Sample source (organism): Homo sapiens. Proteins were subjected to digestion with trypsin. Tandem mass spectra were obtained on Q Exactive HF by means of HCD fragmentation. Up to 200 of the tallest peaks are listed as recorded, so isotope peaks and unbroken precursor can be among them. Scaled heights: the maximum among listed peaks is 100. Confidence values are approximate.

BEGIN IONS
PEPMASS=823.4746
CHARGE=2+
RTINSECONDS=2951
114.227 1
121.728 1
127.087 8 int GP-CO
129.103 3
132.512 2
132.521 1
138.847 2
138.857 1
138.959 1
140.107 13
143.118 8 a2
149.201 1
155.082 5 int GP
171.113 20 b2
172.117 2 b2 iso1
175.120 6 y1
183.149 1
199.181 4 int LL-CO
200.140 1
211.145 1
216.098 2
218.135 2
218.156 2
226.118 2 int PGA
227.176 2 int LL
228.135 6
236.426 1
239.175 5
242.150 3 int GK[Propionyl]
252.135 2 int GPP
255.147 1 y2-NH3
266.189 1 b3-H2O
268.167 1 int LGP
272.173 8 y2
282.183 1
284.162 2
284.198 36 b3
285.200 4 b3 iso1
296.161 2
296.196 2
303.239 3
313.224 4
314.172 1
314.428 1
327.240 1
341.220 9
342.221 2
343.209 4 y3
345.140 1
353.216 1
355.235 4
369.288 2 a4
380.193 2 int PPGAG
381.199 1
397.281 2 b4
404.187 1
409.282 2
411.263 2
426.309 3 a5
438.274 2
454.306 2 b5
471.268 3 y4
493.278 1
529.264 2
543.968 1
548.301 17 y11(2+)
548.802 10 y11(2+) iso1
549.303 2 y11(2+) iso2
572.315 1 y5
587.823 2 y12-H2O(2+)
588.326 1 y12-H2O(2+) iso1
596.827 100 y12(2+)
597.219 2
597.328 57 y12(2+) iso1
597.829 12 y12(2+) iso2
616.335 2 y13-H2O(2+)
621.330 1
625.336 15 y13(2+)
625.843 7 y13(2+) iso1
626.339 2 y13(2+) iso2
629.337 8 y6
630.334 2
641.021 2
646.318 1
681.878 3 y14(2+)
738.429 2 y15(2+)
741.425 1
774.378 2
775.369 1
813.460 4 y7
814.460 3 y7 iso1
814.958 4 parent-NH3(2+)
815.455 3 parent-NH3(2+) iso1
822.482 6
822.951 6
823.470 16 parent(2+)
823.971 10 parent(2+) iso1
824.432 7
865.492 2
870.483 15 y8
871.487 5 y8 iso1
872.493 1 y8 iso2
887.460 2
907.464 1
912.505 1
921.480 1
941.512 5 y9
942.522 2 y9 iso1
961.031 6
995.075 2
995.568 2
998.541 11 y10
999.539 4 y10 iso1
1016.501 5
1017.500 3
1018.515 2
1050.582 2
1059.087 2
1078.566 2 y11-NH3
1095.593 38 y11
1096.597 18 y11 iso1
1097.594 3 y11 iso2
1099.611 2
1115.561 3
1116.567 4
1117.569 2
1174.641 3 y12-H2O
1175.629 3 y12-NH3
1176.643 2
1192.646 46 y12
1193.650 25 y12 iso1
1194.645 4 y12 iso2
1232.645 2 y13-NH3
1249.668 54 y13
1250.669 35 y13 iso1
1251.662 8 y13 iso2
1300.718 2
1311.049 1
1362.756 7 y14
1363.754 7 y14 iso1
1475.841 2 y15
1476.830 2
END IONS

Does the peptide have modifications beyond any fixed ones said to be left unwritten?
Yes, it bears propionylation on K11.

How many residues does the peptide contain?
Length: 17 residues.

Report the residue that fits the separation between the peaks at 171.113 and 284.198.
The gap amounts to 113.085; the matching residue is leucine or isoleucine (L/I) at residue mass 113.084.

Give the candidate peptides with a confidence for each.
AVLLGPPGAGK[Propionyl]GTQAPR - strong

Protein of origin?
Adenylate kinase 2, mitochondrial (AK2, P54819), residues 18 to 34.

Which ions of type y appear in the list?
y1, y2, y3, y4, y5, y6, y7, y8, y9, y10, y11, y12, y13, y14 and y15.

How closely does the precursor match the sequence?
Theory gives m/z 823.4728; the error is then +2.1 ppm.

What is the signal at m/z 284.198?
The peak at m/z 284.198 belongs to b3, i.e. the first 3 residues (AVL), charge 1+.